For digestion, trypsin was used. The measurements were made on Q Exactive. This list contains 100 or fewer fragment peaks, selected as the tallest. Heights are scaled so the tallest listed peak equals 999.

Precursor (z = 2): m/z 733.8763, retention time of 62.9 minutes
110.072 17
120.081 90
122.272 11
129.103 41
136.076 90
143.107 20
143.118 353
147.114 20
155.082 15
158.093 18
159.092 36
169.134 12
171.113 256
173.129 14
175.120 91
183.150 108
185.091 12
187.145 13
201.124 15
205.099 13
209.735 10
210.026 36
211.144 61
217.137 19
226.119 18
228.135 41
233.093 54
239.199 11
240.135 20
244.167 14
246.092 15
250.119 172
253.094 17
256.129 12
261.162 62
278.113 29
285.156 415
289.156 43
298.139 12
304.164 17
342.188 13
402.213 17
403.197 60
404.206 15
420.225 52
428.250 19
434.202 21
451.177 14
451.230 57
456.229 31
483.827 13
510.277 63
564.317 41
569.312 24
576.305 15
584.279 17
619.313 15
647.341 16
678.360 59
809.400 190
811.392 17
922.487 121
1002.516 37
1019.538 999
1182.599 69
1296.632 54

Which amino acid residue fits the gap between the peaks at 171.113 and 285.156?
The spacing of 114.043 matches asparagine (N), whose residue mass is 114.043.

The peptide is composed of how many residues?
12 residues in total.

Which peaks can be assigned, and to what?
{"120.081": "immonium F", "136.076": "immonium Y", "143.118": "a2", "158.093": "y1-NH3", "171.113": "b2", "175.120": "y1", "183.150": "int(PI-CO)", "211.144": "int(PI)", "228.135": "int(IN)", "246.092": "int(MN)", "250.119": "int(NY-CO)", "261.162": "int(IF)", "278.113": "int(NY)", "285.156": "b3", "304.164": "y2", "342.188": "int(PIM)", "434.202": "y3-NH3", "451.230": "y3", "456.229": "int(PIMN)", "510.277": "y8++", "564.317": "y4", "569.312": "int(PIMNI)", "678.360": "y5", "809.400": "y6", "922.487": "y7", "1002.516": "y8-NH3", "1019.538": "y8", "1182.599": "y9"}

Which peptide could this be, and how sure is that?
GINYPIMNIFER (prob. 0.99)

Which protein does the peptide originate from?
ethanolamine-phosphate cytidylyltransferase (FUG_LOCUS542041, A0A4E9EMP7, Gibberella zeae), residues 322 to 333; it is shared, with other genes numbering 1.

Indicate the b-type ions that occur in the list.
b2 and b3.